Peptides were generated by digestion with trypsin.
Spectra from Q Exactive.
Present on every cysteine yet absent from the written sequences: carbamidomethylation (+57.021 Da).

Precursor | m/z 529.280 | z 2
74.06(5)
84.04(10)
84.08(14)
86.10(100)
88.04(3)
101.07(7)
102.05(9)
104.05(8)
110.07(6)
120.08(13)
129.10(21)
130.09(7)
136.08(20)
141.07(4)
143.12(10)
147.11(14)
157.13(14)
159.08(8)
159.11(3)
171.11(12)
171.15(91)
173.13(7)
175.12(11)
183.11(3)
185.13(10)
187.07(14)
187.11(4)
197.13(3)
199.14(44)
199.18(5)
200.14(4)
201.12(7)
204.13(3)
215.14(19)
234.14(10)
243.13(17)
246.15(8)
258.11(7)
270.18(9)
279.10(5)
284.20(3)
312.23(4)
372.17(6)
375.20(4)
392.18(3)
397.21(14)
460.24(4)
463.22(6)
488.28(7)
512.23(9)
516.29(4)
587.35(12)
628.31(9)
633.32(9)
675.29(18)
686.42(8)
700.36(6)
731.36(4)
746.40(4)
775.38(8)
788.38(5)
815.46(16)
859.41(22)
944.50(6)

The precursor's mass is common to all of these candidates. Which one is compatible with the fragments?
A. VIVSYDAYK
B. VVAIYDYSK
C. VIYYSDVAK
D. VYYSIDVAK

VVAIYDYSK, option B. Matched b and y ions per candidate: 2 for A, 9 for B, 1 for C and 1 for D.

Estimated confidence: near certain
Interpreted peaks: 86.10 imm L/I; 171.15 a2+; 199.14 b2+; 859.41 y7+; 129.10 y1-H2O+; 136.08 imm Y; 675.29 y5+; 157.13 internal AI-CO; 84.08 imm K-NH3; 147.11 y1+; 397.21 y3+; 234.14 y2+; 185.13 internal AI; 270.18 b3+; 512.23 y4+; 130.09 y1-NH3+; 463.22 internal AIYD; 788.38 y6+; 279.10 internal YD; 88.04 imm D; 392.18 internal IYD
Likely co-fragmented peptide: VALFGANPNR/2 at m/z 529.79, with 171.11 b2+; 175.12 y1+; 284.20 b3+; 488.28 b5+; 628.31 y6+; 775.38 y7+